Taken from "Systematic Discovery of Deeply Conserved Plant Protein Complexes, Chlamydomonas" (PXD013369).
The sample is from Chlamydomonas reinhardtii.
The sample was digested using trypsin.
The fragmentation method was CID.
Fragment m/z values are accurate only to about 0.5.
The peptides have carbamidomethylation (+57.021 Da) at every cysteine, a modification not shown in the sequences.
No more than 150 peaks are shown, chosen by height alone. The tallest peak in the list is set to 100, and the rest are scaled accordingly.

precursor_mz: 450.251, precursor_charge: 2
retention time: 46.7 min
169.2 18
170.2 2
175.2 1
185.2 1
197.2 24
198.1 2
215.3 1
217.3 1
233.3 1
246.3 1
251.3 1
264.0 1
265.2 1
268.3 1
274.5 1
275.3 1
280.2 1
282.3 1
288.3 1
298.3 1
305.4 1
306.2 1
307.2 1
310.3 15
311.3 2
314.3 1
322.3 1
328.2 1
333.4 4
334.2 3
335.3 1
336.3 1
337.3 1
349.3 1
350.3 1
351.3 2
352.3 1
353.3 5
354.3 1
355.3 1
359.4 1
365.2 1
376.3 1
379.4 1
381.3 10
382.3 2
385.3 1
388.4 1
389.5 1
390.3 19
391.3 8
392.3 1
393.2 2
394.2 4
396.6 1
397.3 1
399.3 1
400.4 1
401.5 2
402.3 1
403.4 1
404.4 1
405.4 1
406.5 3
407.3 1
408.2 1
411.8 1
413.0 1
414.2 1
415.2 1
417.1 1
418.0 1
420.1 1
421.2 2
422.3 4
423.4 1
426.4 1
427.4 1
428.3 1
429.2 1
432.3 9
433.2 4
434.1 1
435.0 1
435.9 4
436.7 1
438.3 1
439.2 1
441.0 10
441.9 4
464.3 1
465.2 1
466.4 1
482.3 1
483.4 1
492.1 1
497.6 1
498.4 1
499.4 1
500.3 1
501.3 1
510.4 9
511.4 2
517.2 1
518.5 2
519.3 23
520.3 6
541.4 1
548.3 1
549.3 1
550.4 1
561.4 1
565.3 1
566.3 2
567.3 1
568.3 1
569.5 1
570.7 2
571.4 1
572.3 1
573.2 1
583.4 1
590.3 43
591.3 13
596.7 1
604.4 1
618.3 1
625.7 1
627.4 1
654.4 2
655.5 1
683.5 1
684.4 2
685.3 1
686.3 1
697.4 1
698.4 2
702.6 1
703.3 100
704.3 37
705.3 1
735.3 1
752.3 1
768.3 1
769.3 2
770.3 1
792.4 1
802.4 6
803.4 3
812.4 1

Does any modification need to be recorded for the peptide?
No, none.

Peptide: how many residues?
9 residues in total.

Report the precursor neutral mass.
It comes to 898.487 Da, via (m/z − 1.00728) × 2.

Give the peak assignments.
333.4 is y3 +SAR; 390.3 is y4 +G; 519.3 is y5 +E; 590.3 is y6 +A; 703.3 is y7 +L; 802.4 is y8 +V; 197.2 is b2 +PV; 310.3 is b3 +L; 381.3 is b4 +A; 510.4 is b5 +E; 169.2 is a2; 353.3 is a4; 382.3 is b4 iso1; 511.4 is b5 iso1; 520.3 is y5 iso1; 591.3 is y6 iso1; 704.3 is y7 iso1; 803.4 is y8 iso1

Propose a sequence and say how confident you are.
PVLAEGSAR
Reliability: near certain

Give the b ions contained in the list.
b2, b3, b4 and b5.

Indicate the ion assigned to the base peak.
mz=703.3; ion=y7; description=the last 7 residues (LAEGSAR), charge 1+